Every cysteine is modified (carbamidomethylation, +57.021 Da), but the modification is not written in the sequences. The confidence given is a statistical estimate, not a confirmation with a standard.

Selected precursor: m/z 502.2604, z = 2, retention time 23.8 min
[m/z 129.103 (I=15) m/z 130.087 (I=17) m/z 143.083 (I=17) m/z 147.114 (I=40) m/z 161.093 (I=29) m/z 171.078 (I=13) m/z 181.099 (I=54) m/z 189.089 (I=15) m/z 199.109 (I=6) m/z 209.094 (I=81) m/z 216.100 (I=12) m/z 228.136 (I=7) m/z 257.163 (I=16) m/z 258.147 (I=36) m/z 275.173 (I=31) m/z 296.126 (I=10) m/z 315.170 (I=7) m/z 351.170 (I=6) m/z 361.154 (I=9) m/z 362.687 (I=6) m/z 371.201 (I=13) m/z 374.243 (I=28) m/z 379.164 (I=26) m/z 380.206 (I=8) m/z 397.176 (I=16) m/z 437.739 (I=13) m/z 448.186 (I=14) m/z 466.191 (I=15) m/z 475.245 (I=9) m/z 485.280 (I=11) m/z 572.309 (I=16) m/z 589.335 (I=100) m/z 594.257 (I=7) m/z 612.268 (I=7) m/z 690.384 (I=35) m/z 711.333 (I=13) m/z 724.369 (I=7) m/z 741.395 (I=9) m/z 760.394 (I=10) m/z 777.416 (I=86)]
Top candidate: EPSTSQVQK
Est. probability: 0.99
Molecular formula: C41H70N12O17
Monoisotopic mass: 1002.4982 Da
Precursor mass error: +8.0 ppm
Matched intensity: 78%
Taxon: Homo sapiens
Residues the ladder does not order: S5-Q6
Ions assigned: 129.10 (y1-H2O+), 130.09 (y1-NH3+), 147.11 (y1+), 161.09 (internal ST-CO), 171.08 (internal ST-H2O), 189.09 (internal ST), 199.11 (a2+), 209.09 (b2-H2O+), 216.10 (internal SQ), 228.14 (internal QV), 257.16 (y2-H2O+), 258.15 (y2-NH3+), 275.17 (y2+), 296.13 (b3-H2O+), 315.17 (internal SQV), 374.24 (y3+), 380.21 (y7-H2O++), 397.18 (b4-H2O+), 437.74 (y8++), 485.28 (y4-NH3+), 572.31 (y5-NH3+), 589.34 (y5+), 612.27 (b6-H2O+), 690.38 (y6+), 711.33 (b7-H2O+), 760.39 (y7-NH3+), 777.42 (y7+)

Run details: Sample from Homo sapiens. Cleaved with trypsin. Ions fragmented via HCD.